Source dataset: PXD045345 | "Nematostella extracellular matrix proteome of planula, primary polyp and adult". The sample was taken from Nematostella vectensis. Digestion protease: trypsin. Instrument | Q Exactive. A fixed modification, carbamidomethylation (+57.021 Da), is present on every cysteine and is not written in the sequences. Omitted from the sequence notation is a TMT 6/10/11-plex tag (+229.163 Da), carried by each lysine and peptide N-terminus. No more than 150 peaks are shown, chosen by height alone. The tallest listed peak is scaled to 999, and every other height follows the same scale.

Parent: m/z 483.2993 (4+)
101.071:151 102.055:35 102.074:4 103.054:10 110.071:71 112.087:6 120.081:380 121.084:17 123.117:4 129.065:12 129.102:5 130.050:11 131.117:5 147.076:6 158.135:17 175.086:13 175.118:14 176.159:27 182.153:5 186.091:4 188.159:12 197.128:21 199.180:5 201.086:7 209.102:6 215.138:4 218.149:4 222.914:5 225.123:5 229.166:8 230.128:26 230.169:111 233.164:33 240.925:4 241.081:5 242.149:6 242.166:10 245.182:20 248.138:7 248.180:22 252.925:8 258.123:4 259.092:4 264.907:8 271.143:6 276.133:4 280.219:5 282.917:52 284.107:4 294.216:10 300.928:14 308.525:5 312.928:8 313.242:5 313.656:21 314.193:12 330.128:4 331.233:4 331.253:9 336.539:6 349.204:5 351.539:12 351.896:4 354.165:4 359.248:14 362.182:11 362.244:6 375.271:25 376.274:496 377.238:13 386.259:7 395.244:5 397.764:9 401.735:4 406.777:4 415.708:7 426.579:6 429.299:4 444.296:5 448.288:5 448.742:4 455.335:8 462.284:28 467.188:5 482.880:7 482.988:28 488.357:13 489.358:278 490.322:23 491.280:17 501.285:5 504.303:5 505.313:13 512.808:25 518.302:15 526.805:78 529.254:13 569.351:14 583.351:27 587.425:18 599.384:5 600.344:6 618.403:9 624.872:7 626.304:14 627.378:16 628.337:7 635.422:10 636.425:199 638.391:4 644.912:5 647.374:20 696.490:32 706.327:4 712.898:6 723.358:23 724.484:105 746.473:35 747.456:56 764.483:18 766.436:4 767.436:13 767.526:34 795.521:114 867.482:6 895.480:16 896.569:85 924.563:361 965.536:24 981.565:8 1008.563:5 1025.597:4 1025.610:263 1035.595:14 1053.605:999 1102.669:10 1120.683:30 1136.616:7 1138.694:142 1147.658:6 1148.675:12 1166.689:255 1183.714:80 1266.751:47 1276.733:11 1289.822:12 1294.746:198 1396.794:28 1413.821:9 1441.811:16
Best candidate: KHAEEIQFLK
ID confidence: firm, 99%
Close rivals: none in contention
Modified residues: only the fixed ones | Formula: C81[13C]12H151N18[15N]3O22 | Monoisotopic mass: 1929.1656 Da | Matched intensity: 79% | Protein match: 33 kDa inner dynein arm light chain, axonemal (NEMVEDRAFT_v1g234328, A7RQ98) | Residues: 232-241 | Neutral mass: 1929.168 Da
Assigned peaks: imm(Q) 101.07 | imm(E) 102.06 | imm(Q) isotope 102.07 | imm(H) 110.07 | imm(F) 120.08 | imm(F) isotope 121.08 | AE internal 201.09 | HA internal 209.10 | intact tag 230.17 | EE-H2O internal 241.08 | IQ internal 242.15 | b2+++ 242.17 | y2++ 245.18 | QF-CO internal 248.14 | EE internal 259.09 | QF internal 276.13 | b1++ 294.22 | AEE internal 330.13 | y1-NH3 359.25 | y1 376.27 | HAEE internal 467.19 | y2 489.36 | b5-H2O++ 518.30 | b1 587.43 | y3 636.43 | a2 696.49 | b8-NH3++ 712.90 | b2 724.48 | y4-H2O 746.47 | y4-NH3 747.46 | y4 764.48 | a3 767.53 | b3 795.52 | a4 896.57 | b4 924.56 | a5 1025.61 | b5-H2O 1035.60 | b5 1053.61 | a6 1138.69 | b6-H2O 1148.68 | b6 1166.69 | a7 1266.75 | b7-H2O 1276.73 | b7 1294.75 | a8 1413.82 | b8 1441.81